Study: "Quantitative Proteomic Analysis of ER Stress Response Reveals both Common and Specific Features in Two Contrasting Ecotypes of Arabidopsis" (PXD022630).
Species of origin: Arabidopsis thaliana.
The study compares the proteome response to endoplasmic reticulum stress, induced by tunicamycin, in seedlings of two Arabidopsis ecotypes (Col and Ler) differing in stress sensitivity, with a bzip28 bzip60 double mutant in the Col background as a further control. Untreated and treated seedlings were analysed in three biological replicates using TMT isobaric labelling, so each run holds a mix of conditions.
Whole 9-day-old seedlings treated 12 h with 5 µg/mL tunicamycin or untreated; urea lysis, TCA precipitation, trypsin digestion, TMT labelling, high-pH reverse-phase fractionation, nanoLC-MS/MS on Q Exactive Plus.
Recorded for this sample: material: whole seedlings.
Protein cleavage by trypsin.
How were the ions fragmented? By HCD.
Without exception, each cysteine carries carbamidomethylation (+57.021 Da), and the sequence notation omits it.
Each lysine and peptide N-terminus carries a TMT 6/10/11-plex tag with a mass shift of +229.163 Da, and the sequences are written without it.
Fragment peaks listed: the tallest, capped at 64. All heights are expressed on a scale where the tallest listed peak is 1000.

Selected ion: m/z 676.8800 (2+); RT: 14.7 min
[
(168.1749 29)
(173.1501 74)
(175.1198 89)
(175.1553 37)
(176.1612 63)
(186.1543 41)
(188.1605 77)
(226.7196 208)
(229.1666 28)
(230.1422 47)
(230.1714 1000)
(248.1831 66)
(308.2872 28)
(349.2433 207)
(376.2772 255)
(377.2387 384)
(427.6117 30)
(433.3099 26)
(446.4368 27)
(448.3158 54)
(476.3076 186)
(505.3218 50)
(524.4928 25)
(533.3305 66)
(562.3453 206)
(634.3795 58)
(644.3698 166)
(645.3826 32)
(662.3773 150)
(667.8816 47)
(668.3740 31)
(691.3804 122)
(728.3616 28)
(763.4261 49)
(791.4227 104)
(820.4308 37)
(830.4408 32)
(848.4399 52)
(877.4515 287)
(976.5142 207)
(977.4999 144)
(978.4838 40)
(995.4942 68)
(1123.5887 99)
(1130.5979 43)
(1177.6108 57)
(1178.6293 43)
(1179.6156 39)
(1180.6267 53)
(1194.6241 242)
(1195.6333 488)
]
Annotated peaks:
* 230.1714 = cleaved tag
* 377.2387 = b1
* 877.4515 = y6
* 376.2772 = y1
* 349.2433 = a1
* 976.5142 = y7
* 562.3453 = y3
* 476.3076 = b2
* 644.3698 = b4-18
* 662.3773 = b4
* 977.4999 = b7
* 691.3804 = y4
* 791.4227 = b5
* 533.3305 = b3
* 634.3795 = a4
* 448.3158 = a2
* 848.4399 = b6
* 505.3218 = y2
* 763.4261 = a5
* 667.8816 = parent-18(2+)
* 820.4308 = y5
* 645.3826 = b4-18 13C
* 830.4408 = b6-18
* 668.3740 = parent-17(2+)
Match: FVGEEGEK, firm
Mods: only the fixed ones; Formula: C55[13C]8H99N11[15N]2O19; Theoretical neutral mass: 1351.7389 Da; Cleavages seen: 7 of 7; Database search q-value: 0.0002; Neutral mass: 1351.745 Da